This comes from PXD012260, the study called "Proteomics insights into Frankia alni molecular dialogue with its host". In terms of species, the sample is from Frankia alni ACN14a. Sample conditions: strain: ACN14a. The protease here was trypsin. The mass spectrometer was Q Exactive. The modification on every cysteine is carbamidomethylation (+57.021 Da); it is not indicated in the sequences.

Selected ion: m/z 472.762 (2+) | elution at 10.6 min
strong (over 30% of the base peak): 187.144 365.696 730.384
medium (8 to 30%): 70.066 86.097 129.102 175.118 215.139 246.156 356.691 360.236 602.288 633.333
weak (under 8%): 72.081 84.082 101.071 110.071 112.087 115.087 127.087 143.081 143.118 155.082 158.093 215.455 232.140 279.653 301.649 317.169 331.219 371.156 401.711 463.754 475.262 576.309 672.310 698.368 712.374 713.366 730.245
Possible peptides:
  TLPGTDGRK - 99%
Calculated monoisotopic mass: 943.5087 Da; Cleavages seen: 5 of 8; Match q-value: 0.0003; Source protein: Tryptophan--tRNA ligase (trpS, Q0RCC0)
Interpreted peaks: 70.066 = Imm-P | 84.082 = Imm-K-NH3 | 86.097 = Imm-L/I | 112.087 = Imm-R-NH3 | 127.087 = int(PG-CO) | 129.102 = y1-H2O | 155.082 = int(PG) | 187.144 = a2 | 215.139 = b2 | 279.653 = y5-H2O++ | 317.169 = y6++ | 356.691 = y7-H2O++ | 360.236 = y3 | 365.696 = y7++ | 371.156 = int(PGTD) | 463.754 = parent-H2O++ | 475.262 = y4 | 576.309 = y5 | 633.333 = y6 | 712.374 = y7-H2O | 730.384 = y7